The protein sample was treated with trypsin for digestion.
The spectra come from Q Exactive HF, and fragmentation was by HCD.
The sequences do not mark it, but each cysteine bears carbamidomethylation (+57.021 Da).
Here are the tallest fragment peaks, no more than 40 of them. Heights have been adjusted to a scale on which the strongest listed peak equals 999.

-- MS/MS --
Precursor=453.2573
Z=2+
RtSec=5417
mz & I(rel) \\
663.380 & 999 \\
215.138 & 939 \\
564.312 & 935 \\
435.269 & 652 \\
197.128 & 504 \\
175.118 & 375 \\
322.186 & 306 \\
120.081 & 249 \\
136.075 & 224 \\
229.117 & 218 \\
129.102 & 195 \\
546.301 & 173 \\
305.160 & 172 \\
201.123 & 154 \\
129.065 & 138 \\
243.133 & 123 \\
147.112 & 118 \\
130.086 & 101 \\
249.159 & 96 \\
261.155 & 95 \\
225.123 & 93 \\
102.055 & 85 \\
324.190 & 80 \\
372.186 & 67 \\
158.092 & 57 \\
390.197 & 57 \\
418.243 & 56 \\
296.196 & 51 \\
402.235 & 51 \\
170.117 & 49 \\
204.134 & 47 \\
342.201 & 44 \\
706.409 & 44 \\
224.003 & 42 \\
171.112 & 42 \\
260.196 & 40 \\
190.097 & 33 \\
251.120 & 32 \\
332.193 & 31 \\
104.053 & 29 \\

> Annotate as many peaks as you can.
102.055 → a1
120.081 → imm(F)
158.092 → y1-NH3
175.118 → y1
201.123 → internal VE-CO
215.138 → a2
225.123 → b2-H2O
229.117 → internal VE
243.133 → b2
305.160 → y2-NH3
322.186 → y2
324.190 → b3-H2O
332.193 → y5++
342.201 → b3
418.243 → y3-NH3
435.269 → y3
546.301 → y4-H2O
564.312 → y4
663.380 → y5

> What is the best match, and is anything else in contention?
EIVELFR
Reliability: very high, 98%

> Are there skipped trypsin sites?
No missed sites.

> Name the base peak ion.
m/z 663.380 = y5; the last 5 residues (VELFR), charge 1+.

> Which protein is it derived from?
Rho-N domain-containing protein 1, chloroplastic (RHON1, Q94K75, Arabidopsis thaliana), residues 132 to 138; it is shared, with other genes numbering 8.